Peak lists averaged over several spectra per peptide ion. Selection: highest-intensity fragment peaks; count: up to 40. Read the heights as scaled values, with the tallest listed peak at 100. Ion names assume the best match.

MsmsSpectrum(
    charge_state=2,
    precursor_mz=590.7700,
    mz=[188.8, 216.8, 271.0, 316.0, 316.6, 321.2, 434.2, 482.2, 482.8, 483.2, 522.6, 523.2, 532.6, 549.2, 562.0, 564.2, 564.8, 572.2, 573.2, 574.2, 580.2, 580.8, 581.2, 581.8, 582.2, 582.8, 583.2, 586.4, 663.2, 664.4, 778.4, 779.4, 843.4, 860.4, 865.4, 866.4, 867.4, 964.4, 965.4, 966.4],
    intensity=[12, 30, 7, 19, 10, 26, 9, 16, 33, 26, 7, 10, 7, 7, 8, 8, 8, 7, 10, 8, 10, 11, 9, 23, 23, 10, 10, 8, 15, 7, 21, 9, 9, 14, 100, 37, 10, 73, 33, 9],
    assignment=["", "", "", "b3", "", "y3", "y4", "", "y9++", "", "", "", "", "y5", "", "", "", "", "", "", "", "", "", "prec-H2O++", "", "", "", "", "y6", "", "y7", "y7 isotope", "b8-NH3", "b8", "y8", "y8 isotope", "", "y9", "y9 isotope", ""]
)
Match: SEVSDNDISSK
Chance of being right: 99%
Formula: C46H77N13O23; Share of listed intensity explained: 60%

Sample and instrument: The sample is from Danio rerio. Tandem mass spectra were obtained by CID. Low-resolution MS/MS; allow 0.5 m/z on fragment masses.